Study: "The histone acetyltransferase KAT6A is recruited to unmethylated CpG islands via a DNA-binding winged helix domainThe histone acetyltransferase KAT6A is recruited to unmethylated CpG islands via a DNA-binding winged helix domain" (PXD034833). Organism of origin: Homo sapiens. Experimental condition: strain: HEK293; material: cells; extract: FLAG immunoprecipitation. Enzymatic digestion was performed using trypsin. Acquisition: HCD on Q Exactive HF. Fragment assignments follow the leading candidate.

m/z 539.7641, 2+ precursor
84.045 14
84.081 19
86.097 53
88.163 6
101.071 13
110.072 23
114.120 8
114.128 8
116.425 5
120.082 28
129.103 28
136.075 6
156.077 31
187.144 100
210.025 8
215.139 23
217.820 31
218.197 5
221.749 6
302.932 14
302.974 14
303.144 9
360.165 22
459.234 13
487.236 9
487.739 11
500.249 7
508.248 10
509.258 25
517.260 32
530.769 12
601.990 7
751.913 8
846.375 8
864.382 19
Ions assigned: a2+ at 187.144 | L/I immonium at 86.097 | y1+ at 156.077 | F immonium at 120.082 | b2+ at 215.139 | H immonium at 110.072 | y3+ at 360.165 | y7+ at 864.382 | E-H2O immonium at 84.045 | y4+ at 459.234 | y2+ at 303.144 | y7-H2O+ at 846.375
Peptide call: TLEEFVGFH [99%]
Monoisotopic mass: 1077.5131 Da; Precursor mass error: +0.5 ppm; Bonds covered: 5 of 8; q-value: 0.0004; Protein match: Protein fem-1 homolog B (FEM1B, Q9UK73); Protein positions: 619-627; Organism: Homo sapiens; Stretches of unproven order: T1-L2, E3-F5